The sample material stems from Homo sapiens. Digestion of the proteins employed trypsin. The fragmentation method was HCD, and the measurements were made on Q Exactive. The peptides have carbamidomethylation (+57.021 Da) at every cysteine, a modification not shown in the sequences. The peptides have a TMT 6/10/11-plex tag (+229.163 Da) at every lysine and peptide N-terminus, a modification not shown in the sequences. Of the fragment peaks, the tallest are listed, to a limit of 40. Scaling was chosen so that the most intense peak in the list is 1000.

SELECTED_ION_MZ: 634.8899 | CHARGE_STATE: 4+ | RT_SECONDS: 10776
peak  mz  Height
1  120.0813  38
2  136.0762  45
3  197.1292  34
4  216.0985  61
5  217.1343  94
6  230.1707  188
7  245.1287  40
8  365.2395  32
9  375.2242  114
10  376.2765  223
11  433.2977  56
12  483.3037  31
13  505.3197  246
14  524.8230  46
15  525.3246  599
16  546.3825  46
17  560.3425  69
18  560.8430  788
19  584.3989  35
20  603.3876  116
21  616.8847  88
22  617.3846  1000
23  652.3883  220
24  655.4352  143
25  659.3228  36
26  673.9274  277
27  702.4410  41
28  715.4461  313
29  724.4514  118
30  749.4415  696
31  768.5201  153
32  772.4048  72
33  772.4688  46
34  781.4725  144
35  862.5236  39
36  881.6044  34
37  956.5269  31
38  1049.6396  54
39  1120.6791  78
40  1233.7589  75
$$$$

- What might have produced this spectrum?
  KFSLDALITNILPFEK
Probability correct: 99%

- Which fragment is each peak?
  {"y1": 376.2765, "y2": 505.3197, "y3": 652.3883, "y4": 749.4415, "y4²⁺": 375.2242, "y5": 862.5236, "b5": 1049.6396, "b5²⁺": 525.3246, "b6": 1120.6791, "b6²⁺": 560.8430, "b7": 1233.7589, "b7²⁺": 617.3846, "b8²⁺": 673.9274, "b9²⁺": 724.4514, "b10²⁺": 781.4725, "b9-H2O²⁺": 715.4461, "b10-H2O²⁺": 772.4688, "int(TN)": 216.0985, "int(PF-CO)": 217.1343, "int(PF)": 245.1287, "immonium F": 120.0813, "whole tag": 230.1707}

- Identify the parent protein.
  Alcohol dehydrogenase 1C (ADH1C, P00326), residues 340 to 355.

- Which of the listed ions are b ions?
  b5, b6, b7, b8, b9 and b10.

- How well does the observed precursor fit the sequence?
  Theoretical m/z = 634.8894, thus error = +0.8 ppm.

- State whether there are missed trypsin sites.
  The sequence shows 1: after K1.